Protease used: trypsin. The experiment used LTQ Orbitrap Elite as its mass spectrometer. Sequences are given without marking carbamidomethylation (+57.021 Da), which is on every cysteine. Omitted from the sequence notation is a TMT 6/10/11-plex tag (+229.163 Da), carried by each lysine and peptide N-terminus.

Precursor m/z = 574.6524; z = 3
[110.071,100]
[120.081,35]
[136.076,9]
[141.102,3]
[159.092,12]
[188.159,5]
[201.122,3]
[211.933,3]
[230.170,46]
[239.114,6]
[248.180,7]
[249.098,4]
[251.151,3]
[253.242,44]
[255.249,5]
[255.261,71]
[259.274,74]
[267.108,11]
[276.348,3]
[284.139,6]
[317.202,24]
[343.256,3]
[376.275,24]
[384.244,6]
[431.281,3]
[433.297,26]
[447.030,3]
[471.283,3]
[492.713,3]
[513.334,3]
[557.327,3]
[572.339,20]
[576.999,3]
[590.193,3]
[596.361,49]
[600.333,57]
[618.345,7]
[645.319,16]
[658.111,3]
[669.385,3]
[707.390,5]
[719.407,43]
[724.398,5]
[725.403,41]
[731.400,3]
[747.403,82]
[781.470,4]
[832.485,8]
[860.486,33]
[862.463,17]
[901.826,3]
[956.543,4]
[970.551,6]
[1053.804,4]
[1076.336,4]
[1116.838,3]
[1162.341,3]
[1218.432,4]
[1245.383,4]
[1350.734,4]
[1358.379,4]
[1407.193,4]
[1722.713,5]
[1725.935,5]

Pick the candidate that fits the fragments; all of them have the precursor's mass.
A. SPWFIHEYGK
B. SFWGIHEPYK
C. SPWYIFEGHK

A, peptide SPWFIHEYGK. In terms of matched b and y ions, the counts are 9 for A, 2 for B and 4 for C.

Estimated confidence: 0.99
Peak assignments: imm H at 110.071 | b4 at 747.403 | b3 at 600.333 | y3 at 596.361 | tag ion at 230.170 | a4 at 719.407 | y4 at 725.403 | imm F at 120.081 | b5 at 860.486 | y2 at 433.297 | y1 at 376.275 | b1 at 317.202 | a3 at 572.339 | y5 at 862.463 | imm W at 159.092 | internal-HE at 267.108 | imm Y at 136.076 | a5 at 832.485 | internal-PW at 284.139 | internal-HE-CO at 239.114 | y4-H2O at 707.390 | internal-HE-H2O at 249.098 | internal-IH at 251.151